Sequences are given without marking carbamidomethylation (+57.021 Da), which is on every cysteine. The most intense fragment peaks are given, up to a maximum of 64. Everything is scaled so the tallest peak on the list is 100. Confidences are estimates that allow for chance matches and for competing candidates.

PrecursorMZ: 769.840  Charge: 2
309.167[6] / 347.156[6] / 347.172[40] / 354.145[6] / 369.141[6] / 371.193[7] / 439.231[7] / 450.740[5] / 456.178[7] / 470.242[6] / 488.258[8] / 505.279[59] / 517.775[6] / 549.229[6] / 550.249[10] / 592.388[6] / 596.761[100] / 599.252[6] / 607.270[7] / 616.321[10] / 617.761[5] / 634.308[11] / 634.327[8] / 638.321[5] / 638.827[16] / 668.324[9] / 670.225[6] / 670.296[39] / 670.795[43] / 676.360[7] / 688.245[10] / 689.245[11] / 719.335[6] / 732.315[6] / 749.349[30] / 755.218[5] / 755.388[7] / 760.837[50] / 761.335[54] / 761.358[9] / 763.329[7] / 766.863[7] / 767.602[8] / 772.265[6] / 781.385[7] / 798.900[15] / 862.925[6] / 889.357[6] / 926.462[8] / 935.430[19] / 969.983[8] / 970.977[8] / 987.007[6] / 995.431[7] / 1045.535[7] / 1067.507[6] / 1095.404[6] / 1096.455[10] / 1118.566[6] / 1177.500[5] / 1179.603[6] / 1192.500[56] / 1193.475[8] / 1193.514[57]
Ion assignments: y4 = 505.279 | y5 +E = 634.327 | y6 +D = 749.349 | y7 +W = 935.430 | y9 2+ +PC = 596.761 | y10 2+ +F = 670.296 | b3 +QAF = 347.172 | p-H2O 2+ = 760.837 | p-NH3 2+ = 761.335 | internal PCWDE = 688.245 | y10 2+ 13C = 670.795
Putative peptide: QAFPCWDEPNFK
Confidence: almost certain
Mods: only the fixed ones | Elemental formula: C71H95N17O20S | Share of listed intensity explained: 48% | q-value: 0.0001 | Observed mass: 1537.665 Da | Order not fixed by the main ion series: Q1-A2, P4-C5, P9-K12

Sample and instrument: This sample is of Adineta vaga origin. Conditions of this sample: material: whole animal soluble protein extract. Proteolysis was carried out with trypsin. Acquisition instrument: timsTOF Pro.